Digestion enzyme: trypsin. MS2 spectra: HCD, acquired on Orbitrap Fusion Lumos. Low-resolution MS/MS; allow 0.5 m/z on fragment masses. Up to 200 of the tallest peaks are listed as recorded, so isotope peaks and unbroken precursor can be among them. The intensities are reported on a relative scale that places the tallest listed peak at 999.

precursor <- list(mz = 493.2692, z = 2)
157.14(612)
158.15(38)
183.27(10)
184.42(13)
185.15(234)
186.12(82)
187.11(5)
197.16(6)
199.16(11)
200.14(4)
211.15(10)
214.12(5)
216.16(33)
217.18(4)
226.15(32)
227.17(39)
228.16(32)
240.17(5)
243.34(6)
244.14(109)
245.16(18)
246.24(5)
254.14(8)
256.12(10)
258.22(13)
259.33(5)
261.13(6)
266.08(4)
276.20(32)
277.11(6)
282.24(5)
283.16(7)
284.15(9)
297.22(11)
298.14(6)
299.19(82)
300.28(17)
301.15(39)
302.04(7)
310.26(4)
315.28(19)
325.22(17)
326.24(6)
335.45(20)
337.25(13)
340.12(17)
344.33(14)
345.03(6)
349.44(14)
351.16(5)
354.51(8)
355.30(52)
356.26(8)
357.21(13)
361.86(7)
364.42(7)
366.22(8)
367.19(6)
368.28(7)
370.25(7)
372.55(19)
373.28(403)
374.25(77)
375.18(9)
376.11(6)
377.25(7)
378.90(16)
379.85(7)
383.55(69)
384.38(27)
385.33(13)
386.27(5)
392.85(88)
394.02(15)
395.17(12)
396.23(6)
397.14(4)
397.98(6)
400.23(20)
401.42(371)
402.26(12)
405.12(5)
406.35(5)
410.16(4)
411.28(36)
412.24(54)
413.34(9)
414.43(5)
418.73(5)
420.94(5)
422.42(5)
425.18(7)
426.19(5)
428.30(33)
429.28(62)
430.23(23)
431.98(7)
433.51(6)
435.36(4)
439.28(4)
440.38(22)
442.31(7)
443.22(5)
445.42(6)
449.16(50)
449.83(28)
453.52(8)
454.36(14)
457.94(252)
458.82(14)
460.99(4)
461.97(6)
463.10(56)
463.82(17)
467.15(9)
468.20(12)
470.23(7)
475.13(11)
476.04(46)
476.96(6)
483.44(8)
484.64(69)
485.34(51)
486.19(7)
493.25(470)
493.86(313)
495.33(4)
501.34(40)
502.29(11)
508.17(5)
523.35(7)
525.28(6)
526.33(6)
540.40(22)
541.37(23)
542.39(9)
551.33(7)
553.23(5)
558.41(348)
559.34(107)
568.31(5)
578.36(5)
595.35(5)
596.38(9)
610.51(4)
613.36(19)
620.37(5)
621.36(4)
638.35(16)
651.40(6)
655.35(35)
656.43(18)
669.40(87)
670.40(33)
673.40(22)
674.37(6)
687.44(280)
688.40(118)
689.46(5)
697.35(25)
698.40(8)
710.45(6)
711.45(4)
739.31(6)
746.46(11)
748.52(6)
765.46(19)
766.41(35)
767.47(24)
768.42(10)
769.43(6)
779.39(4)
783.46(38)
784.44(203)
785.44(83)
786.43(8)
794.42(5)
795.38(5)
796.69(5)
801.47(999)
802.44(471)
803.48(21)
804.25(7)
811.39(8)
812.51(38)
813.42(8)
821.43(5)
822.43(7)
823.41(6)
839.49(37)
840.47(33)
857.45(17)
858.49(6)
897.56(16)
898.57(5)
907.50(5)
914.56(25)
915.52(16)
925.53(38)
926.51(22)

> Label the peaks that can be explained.
  157.14 a2+
  185.15 b2+
  276.20 y2+
  299.19 b3+
  355.30 y3-H2O+
  356.26 y3-H2O+ iso1
  373.28 y3+
  374.25 y3+ iso1
  400.23 a4+
  401.42 y7++
  411.28 b4-NH3+
  428.30 b4+
  457.94 y8++
  485.34 b5+
  486.19 b5+ iso1
  501.34 y4+
  502.29 y4+ iso1
  540.40 y5-H2O+
  541.37 y5-NH3+
  542.39 y5-NH3+ iso1
  558.41 y5+
  559.34 y5+ iso1
  669.40 y6-H2O+
  687.44 y6+
  688.40 y6+ iso1
  783.46 y7-H2O+
  784.44 y7-NH3+
  785.44 y7-NH3+ iso1
  801.47 y7+
  802.44 y7+ iso1
  839.49 b8+
  914.56 y8+
  915.52 y8+ iso1

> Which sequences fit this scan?
ALNEGKPEK
Confidence: very strong
Close rivals: none found

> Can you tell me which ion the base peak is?
m/z 801.47 is labelled y7+, which refers to the last 7 residues (NEGKPEK), charge 1+.

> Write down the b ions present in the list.
b2, b3, b4, b5 and b8.

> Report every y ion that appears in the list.
y2, y3, y4, y5, y6, y7 and y8.

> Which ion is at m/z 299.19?
The peak at m/z 299.19 comes from b3+, that is, the first 3 residues (ALN), charge 1+.